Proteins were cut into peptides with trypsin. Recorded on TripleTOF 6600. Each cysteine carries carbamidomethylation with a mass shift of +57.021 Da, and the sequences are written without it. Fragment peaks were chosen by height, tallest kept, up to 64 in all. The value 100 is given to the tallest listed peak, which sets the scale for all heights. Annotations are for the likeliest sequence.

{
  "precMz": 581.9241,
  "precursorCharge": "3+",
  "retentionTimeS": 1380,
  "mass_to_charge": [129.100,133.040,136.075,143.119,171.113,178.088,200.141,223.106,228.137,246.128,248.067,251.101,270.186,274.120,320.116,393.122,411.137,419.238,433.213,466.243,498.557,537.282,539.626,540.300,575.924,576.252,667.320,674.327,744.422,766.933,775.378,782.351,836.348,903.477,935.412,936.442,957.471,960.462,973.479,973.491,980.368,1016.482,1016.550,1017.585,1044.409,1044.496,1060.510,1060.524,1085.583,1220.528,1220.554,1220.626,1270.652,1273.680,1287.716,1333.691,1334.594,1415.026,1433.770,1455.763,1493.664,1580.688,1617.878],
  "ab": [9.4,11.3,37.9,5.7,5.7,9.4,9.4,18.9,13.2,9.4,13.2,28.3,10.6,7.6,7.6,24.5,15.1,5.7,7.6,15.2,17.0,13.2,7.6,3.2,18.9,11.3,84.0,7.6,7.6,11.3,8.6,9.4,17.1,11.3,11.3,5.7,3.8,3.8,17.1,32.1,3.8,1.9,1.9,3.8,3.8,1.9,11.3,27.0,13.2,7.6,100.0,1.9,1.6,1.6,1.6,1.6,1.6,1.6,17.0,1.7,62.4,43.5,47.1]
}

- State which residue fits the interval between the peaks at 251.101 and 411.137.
  Observed difference: 160.036. Matching residue: cysteine (C) with carbamidomethylation. Residue mass: 160.031.

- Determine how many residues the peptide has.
  A total of 15 residues.

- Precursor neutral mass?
  Result 1742.750 Da; calc: (m/z − 1.00728) × 3.

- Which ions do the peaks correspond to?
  {"Imm-Y": 136.075, "a2": 223.106, "b2": 251.101, "b3-H2O": 393.122, "b3": 411.137, "y4": 466.243, "y13^3": 498.557, "y5": 537.282, "p-H2O^3": 575.924, "p-NH3^3": 576.252, "y12^2": 667.320, "y6": 674.327, "y7": 775.378, "y14-NH3^2": 782.351, "y9": 973.491, "y10": 1060.524, "y11": 1220.554, "y13": 1493.664, "y14": 1580.688}

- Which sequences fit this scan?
  YSCLCSPTTHAGSFR - 99%